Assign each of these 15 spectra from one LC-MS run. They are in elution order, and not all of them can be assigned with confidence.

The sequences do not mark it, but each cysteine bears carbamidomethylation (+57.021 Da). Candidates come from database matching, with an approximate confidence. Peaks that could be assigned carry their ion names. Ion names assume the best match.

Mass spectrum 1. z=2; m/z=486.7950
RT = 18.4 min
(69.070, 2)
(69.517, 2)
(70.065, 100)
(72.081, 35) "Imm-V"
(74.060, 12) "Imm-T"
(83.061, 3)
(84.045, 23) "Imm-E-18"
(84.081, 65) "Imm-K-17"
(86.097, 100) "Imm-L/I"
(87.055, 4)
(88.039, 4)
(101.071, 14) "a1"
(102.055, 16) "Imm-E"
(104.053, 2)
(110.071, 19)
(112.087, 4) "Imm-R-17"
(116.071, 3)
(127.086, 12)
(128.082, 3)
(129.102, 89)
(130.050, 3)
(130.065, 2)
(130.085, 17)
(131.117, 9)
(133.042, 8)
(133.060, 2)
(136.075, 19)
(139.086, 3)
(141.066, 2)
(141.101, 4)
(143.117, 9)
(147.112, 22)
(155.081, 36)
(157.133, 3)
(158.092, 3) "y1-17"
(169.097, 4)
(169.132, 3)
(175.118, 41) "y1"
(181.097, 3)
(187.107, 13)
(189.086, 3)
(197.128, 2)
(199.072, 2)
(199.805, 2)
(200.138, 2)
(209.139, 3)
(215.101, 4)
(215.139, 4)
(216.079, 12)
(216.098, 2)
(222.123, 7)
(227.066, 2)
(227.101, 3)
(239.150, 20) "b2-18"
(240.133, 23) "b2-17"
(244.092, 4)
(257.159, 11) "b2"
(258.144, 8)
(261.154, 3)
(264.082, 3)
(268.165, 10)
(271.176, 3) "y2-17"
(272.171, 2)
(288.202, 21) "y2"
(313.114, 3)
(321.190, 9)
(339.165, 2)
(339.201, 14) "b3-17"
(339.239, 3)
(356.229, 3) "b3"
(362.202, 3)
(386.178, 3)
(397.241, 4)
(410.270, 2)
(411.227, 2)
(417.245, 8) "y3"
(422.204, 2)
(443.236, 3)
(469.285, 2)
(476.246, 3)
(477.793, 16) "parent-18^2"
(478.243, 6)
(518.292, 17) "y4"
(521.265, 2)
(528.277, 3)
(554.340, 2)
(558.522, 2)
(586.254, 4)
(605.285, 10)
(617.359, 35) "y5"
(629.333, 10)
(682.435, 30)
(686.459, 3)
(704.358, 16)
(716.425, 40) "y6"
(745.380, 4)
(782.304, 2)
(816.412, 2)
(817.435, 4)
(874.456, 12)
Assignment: QKVVTEIR
Estimated probability: 95%
Not ruled out: n/a

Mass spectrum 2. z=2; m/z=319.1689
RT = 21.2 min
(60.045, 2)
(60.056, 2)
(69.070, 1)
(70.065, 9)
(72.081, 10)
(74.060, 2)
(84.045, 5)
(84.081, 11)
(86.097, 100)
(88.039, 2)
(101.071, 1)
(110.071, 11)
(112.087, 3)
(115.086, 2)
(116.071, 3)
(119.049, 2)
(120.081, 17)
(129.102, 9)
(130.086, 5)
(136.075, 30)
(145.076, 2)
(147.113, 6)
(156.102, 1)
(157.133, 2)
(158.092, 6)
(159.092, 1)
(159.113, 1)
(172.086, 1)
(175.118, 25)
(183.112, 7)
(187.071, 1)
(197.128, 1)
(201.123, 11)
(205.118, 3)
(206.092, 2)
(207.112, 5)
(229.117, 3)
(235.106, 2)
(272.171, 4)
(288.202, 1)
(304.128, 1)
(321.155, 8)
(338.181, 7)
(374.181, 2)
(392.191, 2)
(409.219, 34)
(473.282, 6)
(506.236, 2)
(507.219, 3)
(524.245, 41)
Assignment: none found

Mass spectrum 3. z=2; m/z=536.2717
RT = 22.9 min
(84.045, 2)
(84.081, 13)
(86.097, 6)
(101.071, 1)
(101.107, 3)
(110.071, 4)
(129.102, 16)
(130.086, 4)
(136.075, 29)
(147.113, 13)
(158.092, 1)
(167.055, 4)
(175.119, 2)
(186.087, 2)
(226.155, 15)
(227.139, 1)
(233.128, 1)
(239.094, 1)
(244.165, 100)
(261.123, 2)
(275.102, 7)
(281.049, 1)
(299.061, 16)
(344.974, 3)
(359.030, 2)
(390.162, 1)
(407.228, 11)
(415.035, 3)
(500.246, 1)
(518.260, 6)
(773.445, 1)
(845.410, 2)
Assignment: unassigned

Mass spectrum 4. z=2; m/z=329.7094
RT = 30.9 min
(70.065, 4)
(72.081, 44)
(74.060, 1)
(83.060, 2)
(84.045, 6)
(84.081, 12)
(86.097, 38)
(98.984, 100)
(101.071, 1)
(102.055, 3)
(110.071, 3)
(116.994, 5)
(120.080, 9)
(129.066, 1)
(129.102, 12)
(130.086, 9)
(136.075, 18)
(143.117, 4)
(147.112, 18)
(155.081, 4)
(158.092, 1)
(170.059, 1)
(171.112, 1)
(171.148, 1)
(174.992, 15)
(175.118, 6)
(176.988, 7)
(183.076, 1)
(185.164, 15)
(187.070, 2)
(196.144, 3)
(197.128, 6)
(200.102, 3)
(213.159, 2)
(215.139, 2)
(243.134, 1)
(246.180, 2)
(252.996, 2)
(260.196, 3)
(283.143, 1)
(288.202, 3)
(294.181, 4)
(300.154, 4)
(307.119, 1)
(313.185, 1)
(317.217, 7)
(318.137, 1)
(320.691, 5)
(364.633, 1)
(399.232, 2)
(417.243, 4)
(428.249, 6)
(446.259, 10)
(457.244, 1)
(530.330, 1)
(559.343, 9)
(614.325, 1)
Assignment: not identified

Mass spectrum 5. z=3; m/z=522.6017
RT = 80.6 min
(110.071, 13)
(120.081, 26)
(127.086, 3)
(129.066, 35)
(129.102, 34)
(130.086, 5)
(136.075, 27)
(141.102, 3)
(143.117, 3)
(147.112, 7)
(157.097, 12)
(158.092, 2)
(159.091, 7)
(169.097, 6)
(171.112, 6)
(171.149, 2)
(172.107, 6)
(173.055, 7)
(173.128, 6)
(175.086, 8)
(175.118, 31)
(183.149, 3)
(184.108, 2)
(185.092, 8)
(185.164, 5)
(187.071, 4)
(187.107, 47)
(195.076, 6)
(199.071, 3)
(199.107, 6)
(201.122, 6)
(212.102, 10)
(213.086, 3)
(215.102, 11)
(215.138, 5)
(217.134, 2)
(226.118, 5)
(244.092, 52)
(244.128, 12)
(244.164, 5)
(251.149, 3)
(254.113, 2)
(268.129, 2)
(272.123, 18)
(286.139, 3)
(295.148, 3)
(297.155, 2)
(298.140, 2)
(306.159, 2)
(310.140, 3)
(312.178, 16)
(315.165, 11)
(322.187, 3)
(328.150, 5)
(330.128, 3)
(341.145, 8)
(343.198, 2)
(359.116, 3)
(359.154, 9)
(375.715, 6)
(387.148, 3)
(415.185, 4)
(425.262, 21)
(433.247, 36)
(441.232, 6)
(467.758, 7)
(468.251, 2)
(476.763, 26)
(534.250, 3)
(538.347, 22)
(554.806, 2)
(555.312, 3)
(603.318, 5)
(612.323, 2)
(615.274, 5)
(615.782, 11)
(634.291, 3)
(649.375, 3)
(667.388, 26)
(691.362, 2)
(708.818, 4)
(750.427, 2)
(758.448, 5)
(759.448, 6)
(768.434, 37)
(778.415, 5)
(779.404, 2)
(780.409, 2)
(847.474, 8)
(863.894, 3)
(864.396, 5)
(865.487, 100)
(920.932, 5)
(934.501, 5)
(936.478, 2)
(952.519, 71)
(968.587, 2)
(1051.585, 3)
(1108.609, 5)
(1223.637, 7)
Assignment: not identified

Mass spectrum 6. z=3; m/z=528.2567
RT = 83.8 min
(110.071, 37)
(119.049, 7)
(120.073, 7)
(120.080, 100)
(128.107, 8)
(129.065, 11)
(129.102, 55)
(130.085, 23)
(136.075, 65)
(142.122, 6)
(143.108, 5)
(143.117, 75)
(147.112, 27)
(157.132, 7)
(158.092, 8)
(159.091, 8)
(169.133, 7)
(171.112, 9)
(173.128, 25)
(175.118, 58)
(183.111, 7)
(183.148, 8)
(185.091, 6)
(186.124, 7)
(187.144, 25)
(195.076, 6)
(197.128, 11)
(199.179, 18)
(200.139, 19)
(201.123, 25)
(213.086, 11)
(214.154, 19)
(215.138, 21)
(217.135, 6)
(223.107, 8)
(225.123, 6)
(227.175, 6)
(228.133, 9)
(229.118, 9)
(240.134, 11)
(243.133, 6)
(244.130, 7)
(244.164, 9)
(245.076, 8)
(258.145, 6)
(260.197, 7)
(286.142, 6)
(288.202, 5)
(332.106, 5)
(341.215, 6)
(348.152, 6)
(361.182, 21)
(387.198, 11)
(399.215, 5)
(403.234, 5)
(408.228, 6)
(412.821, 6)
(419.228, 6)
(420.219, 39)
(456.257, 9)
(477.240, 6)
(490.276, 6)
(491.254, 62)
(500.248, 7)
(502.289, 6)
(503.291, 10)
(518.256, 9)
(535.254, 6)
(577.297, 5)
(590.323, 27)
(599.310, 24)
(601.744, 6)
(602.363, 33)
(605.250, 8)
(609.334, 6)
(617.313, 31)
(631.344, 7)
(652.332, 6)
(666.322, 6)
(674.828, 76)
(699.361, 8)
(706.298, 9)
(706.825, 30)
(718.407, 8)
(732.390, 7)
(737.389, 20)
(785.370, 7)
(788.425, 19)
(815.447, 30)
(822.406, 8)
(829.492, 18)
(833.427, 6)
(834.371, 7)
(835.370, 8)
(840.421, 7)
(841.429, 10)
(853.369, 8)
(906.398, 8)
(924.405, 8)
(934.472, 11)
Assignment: no reliable match
Seems to contain ions of: ITPSYVAFTEDGER/3 at m/z 528.92, with 175.118 -> y1, 215.138 -> b2, 361.182 -> y3, 605.250 -> y5, 706.298 -> y6, 732.390 -> b7, 853.369 -> y7, 924.405 -> y8

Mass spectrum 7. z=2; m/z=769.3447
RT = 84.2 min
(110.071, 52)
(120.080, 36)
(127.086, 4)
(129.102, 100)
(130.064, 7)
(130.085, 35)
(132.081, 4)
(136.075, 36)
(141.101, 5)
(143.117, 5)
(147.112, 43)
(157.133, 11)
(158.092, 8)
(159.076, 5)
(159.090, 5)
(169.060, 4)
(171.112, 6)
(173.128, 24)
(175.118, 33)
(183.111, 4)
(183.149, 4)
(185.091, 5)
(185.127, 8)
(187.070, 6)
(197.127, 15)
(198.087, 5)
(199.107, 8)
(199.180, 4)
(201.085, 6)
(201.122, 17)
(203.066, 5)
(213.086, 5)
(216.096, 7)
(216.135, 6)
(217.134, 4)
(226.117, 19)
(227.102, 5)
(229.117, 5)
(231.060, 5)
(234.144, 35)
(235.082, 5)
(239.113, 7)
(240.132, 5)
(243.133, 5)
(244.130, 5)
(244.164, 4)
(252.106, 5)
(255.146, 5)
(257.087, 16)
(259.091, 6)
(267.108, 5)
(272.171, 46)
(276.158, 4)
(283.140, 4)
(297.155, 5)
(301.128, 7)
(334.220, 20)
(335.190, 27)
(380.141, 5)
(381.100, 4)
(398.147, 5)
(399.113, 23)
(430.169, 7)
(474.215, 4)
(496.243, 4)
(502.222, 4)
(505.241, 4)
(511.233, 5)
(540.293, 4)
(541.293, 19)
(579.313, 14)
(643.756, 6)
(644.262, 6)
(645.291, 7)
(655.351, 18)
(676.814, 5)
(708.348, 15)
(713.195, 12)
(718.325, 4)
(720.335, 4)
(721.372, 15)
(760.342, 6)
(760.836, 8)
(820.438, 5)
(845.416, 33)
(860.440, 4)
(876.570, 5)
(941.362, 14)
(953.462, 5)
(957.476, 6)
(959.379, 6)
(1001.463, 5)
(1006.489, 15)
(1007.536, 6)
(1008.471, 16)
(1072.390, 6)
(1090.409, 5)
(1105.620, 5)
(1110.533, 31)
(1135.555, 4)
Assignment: unassigned

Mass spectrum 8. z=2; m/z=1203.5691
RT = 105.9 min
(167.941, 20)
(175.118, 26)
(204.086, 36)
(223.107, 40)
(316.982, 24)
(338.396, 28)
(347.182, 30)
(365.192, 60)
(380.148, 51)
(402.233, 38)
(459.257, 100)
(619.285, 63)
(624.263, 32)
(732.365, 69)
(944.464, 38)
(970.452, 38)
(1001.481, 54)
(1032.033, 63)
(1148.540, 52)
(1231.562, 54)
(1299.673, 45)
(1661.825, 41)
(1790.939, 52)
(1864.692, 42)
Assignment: no peptide assigned

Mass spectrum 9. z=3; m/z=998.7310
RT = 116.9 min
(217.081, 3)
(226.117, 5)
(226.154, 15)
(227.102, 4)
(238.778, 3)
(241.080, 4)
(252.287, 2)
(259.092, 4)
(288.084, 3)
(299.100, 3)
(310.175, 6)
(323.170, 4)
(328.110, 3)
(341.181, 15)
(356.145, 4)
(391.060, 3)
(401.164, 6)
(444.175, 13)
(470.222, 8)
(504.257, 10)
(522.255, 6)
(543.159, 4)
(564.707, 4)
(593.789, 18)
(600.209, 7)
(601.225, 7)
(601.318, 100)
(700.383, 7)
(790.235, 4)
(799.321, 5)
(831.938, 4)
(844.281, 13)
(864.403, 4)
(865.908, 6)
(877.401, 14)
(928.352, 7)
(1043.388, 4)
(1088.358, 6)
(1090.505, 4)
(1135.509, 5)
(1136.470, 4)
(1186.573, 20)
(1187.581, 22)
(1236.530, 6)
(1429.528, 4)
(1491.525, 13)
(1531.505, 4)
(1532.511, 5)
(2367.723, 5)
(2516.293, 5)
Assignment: none found

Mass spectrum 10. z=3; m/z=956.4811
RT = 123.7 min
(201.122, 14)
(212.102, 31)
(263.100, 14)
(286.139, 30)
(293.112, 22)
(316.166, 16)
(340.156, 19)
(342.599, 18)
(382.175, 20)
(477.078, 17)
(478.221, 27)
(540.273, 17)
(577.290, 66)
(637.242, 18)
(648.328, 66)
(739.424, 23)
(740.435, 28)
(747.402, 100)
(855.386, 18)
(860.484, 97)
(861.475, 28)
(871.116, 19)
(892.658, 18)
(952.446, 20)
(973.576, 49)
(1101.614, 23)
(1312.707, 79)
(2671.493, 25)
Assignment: no peptide assigned

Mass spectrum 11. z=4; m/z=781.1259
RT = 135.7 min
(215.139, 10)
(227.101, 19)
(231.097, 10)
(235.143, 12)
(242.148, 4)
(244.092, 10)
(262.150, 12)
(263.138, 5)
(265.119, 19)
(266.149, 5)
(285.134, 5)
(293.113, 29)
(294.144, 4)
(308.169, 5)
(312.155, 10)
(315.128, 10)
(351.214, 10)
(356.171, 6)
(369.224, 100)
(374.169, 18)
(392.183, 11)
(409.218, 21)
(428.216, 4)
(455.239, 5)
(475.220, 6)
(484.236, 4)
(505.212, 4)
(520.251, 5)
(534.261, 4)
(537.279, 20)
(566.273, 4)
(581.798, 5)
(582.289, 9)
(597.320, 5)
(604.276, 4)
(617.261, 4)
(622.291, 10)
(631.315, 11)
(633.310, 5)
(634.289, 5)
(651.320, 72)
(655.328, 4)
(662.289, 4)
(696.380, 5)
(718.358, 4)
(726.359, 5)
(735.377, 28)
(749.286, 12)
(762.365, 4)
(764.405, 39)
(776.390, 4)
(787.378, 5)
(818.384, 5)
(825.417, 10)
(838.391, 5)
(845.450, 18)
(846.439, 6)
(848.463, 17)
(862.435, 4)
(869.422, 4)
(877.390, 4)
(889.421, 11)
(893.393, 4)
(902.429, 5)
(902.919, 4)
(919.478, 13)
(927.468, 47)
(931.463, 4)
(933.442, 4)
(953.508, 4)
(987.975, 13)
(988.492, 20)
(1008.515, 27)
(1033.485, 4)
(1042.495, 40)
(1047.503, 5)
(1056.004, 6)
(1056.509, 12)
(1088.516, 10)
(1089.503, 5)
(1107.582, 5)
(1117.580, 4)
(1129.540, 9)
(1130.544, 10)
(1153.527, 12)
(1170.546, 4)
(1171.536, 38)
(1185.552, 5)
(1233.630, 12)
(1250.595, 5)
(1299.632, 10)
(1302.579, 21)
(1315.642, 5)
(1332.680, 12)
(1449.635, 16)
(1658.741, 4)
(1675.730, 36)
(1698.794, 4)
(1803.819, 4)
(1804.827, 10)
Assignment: unknown

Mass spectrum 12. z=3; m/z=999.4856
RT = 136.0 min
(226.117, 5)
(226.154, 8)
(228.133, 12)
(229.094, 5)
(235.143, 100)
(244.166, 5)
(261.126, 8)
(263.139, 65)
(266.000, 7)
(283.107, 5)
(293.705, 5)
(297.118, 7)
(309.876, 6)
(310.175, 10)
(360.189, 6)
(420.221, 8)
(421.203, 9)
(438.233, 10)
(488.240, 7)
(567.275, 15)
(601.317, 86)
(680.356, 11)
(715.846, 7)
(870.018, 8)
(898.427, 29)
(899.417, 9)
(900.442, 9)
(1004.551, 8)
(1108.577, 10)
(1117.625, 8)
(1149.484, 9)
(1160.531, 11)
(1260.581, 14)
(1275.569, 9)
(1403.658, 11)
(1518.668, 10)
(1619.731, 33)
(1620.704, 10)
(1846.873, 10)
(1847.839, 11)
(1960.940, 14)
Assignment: unassigned

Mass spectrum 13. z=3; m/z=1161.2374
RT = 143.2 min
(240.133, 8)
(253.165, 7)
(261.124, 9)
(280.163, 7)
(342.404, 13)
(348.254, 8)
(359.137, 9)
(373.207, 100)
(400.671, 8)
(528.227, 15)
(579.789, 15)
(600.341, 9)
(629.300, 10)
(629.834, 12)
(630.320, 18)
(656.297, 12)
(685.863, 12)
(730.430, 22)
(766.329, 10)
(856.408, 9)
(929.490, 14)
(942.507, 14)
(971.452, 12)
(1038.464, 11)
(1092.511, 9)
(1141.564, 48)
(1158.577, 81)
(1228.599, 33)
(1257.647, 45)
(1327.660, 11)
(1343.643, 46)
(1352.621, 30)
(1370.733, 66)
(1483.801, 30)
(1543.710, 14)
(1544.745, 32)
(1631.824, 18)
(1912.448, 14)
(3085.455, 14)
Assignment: unassigned

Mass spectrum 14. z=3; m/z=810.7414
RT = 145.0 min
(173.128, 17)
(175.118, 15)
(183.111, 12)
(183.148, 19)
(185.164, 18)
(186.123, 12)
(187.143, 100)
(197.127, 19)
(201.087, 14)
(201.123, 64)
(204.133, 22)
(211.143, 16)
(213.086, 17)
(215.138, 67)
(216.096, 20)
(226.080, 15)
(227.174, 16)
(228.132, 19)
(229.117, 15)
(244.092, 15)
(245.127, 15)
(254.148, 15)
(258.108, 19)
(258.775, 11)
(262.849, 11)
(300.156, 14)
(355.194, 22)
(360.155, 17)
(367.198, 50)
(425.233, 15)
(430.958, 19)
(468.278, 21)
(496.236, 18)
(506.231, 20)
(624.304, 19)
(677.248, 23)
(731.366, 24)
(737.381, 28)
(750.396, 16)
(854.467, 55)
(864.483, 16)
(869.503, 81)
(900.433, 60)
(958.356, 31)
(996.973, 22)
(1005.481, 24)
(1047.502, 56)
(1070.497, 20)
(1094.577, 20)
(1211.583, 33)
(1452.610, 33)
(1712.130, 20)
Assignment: no peptide assigned

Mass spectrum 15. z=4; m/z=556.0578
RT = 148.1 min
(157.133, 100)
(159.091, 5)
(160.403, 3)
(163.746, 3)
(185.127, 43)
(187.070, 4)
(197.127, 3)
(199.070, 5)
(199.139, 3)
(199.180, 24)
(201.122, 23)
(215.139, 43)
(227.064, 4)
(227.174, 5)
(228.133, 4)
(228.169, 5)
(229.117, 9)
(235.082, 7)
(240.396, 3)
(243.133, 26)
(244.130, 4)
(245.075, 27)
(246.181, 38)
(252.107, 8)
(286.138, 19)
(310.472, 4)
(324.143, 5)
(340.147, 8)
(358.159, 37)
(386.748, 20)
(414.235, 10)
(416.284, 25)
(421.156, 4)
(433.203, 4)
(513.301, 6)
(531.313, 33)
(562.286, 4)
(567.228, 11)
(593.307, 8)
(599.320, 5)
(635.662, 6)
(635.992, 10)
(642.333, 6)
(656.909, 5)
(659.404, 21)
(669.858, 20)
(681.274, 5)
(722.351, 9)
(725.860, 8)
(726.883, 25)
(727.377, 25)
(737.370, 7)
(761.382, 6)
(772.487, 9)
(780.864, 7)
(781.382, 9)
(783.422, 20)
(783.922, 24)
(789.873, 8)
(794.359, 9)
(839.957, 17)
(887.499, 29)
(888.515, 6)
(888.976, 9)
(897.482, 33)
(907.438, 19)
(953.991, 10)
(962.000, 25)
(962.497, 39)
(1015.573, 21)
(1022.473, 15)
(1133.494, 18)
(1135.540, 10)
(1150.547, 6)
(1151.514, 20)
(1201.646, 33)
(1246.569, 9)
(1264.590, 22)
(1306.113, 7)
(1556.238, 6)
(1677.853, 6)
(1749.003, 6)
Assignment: not identified

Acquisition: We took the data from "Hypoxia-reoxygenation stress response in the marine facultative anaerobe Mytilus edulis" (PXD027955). This one is from Mytilus edulis. Sample details: material: digestive gland mitochondria; extract: phosphoprotein enrichment; treatment: normoxic control. Proteins were cut into peptides with trypsin. What were the spectra measured on? Q Exactive.